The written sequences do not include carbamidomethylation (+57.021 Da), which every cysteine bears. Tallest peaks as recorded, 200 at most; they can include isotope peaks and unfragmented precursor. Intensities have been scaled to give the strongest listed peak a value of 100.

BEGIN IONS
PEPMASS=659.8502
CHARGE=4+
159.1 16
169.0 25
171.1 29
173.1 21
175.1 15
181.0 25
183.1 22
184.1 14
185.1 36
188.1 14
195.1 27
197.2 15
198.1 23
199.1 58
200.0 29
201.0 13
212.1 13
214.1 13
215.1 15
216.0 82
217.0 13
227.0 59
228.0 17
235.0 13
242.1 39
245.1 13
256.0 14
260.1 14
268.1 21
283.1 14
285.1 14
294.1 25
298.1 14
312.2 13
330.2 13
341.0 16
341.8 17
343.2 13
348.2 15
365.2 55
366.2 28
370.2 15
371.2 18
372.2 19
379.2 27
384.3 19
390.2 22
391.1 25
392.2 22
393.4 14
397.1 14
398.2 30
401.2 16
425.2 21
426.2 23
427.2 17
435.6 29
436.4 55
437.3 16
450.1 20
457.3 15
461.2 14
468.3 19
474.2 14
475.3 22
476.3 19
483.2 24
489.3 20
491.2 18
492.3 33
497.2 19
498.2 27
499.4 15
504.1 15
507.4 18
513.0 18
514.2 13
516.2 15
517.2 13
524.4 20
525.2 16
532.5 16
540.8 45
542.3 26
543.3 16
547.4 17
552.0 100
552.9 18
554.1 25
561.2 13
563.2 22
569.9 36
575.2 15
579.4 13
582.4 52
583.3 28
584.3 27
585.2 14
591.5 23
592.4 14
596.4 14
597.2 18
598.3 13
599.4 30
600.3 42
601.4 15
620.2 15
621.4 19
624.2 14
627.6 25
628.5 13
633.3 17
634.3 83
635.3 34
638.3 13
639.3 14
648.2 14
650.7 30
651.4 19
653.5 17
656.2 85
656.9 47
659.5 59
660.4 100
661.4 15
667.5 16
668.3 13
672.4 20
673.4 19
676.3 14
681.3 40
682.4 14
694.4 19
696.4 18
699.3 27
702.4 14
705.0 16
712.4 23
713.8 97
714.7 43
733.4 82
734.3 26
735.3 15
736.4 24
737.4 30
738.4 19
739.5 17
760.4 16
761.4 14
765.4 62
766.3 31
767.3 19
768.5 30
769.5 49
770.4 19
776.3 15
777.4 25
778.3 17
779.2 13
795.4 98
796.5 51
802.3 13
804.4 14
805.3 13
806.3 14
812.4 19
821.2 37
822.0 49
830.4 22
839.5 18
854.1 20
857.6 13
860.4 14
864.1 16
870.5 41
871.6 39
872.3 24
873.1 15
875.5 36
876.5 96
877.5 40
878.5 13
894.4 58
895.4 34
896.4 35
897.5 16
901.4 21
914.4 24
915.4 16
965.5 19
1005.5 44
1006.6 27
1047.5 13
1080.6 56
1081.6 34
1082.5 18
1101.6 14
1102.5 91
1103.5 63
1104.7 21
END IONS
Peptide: VPASGLGVNVTSQDGSSPLHVAALHGR[Label:13C(6)15N(4)]
Est. probability: 98%
Modifications: a heavy SILAC label on R27
Chemical formula: C106[13C]6H184N32[15N]4O37
Error: +0.4 ppm
Intensity explained: 23%
Bond coverage: 17 of 26
Protein match: Ankyrin repeat domain-containing protein 27 (ANKRD27, Q96NW4)
Protein's organism: Homo sapiens
Residues whose order the peaks leave open: V1-P2, S4-G7, T11-Q13, G15-S17, P18-L19
Assignments:
- b9, 795.4
- y14²⁺, 713.8
- b10-H2O, 876.5
- y13²⁺, 656.2
- y6, 634.3
- y7, 733.4
- b10, 894.4
- y10, 1080.6
- b7, 582.4
- b9 M+1, 796.5
- y8, 870.5
- b10-H2O M+1, 877.5
- b8, 681.3
- y2, 242.1
- y1, 185.1
- b10 M+1, 895.4
- y10 M+1, 1081.6
- y6 M+1, 635.3
- y4, 492.3
- y3, 379.2
- y7 M+1, 734.3
- y5, 563.2
- b3, 268.1
- b2, 197.2
- b8 M+1, 682.4

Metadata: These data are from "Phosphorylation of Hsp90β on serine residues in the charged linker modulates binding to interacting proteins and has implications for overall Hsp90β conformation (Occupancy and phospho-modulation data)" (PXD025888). The sample is from Homo sapiens. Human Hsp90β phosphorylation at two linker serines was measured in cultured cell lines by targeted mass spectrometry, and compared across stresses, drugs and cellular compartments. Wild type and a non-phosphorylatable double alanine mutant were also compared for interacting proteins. What were the spectra measured on? Orbitrap Fusion. MS2 resolution: low (0.5 m/z tolerance).